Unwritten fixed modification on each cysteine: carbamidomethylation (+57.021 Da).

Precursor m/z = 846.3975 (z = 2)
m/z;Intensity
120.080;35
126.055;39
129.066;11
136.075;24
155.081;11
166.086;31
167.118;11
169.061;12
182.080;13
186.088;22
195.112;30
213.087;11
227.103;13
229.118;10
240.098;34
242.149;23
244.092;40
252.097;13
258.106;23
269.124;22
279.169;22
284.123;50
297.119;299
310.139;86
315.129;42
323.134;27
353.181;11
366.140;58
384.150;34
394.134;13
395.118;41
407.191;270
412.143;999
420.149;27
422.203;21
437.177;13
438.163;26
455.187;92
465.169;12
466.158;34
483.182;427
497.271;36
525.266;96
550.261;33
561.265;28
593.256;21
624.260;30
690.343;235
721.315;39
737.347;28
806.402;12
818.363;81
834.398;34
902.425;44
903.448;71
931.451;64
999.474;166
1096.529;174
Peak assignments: imm(F) = 120.080; internal PG = 155.081; y1 = 166.086; internal PP-CO = 167.118; b2 = 169.061; internal GQ = 186.088; internal PP = 195.112; internal PD = 213.087; internal EQ-H2O = 240.098; internal QI = 242.149; internal QD = 244.092; internal EQ = 258.106; a3 = 269.124; y2 = 279.169; internal PGE = 284.123; b3 = 297.119; internal PPD = 310.139; internal QDA = 315.129; a4 = 384.150; b4-H2O = 394.134; b4-NH3 = 395.118; internal PPPD = 407.191; b4 = 412.143; a5 = 455.187; b5-H2O = 465.169; b5-NH3 = 466.158; b5 = 483.182; internal PGEQI = 525.266; internal PPPDPG = 561.265; internal PPDPGE = 593.256; internal PDPGEQ = 624.260; y6 = 690.343; y8 = 902.425; y9 = 999.474; y10 = 1096.529
Peptide: [-17.0265]-QGQDAIPPPDPGEQIF (confidence 0.99)
Modified residues: cyclisation to pyroglutamate on the N-terminus
Chemical formula: C76H110N18O26
Calculated mass: 1690.7839 Da
Precursor mass error: -2.0 ppm
Share of listed intensity explained: 83%
Bond coverage: 10 of 15
From protein: Microtubule-associated protein RP/EB family member 2 (MAPRE2, Q15555)
Organism: Homo sapiens
Measured neutral mass: 1690.780 Da

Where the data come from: Species of origin: Homo sapiens. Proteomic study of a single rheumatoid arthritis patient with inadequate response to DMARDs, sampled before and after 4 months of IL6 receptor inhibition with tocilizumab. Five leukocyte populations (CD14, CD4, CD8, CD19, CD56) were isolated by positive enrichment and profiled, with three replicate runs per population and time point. Precursor fragmentation: HCD.